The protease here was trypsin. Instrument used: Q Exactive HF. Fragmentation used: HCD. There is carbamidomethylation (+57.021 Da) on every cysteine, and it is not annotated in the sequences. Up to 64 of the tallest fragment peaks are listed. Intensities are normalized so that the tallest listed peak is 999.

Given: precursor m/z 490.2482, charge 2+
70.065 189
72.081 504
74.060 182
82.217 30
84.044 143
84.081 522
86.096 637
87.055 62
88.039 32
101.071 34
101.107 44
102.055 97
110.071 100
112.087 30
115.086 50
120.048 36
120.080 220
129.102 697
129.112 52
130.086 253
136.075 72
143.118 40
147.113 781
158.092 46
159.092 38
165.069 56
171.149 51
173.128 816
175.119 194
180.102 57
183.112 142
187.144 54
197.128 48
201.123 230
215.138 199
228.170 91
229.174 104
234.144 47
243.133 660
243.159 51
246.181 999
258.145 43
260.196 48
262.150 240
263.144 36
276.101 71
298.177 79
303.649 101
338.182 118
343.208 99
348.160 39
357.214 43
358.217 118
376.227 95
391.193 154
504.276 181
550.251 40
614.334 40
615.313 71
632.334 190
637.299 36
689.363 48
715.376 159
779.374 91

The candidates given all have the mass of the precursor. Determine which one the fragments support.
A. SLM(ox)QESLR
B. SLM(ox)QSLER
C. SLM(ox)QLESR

C (SLM(ox)QLESR). Matched fragment ions of the b and y series: 6 for A, 6 for B and 8 for C.

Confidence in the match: 99%
Matched peaks: 175.12 (y1), 262.15 (y2), 391.19 (y3), 504.28 (y4), 632.33 (y5), 779.37 (y6), 201.12 (b2), 348.16 (b3), 158.09 (y1-NH3), 615.31 (y5-NH3), 715.38 (y6-CH4SO), 183.11 (b2-H2O), 173.13 (a2), 84.04 (imm E-H2O), 86.10 (imm L/I), 101.07 (imm Q), 102.06 (imm E), 112.09 (imm R-NH3), 129.11 (imm R)